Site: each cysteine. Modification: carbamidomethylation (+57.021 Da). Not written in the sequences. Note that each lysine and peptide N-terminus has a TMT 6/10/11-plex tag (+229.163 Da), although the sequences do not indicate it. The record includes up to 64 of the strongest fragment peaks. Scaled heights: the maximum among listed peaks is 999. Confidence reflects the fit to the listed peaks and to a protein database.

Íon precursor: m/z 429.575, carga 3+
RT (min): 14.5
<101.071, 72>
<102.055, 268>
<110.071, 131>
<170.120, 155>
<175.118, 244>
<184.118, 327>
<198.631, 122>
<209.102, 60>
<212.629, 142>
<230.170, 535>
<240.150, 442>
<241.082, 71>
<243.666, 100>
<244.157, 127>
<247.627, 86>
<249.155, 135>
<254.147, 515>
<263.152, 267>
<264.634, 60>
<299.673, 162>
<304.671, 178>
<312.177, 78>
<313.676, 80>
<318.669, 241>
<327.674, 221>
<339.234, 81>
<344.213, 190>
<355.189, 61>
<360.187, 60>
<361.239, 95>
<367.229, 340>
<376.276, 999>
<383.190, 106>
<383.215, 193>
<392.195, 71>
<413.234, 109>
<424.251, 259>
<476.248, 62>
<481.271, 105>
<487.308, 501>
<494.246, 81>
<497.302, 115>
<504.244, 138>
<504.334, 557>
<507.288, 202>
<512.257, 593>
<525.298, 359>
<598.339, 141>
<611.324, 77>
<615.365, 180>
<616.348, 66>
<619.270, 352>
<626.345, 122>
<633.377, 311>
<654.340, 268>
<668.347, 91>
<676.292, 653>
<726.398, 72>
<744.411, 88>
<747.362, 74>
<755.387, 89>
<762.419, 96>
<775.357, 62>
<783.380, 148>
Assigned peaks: y1 +K (376.276); y2 +Q (504.334); y3 +E (633.377); y4 +E (762.419); b1 +H (367.229); b1++ (184.118); b2 +G (424.251); b2++ (212.629); b3 +T (525.298); b3++ (263.152); b4 +E (654.340); b4++ (327.674); b5 +E (783.380); b5++ (392.195); y2-NH3 (487.308); y2-NH3++ (244.157); y3-H2O (615.365); y3-NH3 (616.348); y4-H2O (744.411); b3-H2O (507.288); b3-H2O++ (254.147); b4-H2O++ (318.669); b5-H2O++ (383.190); a1 (339.234); a3 (497.302); a4 (626.345); a5 (755.387); imm Q (101.071); imm E (102.055); imm H (110.071); whole tag (230.170)
Peptide call: HGTEEQK, high, 99%
Mods: only the fixed ones
Formula: C49[13C]8H93N13[15N]2O18
Explained intensity: 60%
Cleavages seen: 6 of 6
Species: Felis catus
Residues whose order the peaks leave open: none

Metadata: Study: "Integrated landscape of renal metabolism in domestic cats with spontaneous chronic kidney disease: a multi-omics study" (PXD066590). Sample organism: Felis catus. Conditions of this sample: material: kidney medulla. Protease: trypsin. The instrument used was Orbitrap Fusion Lumos.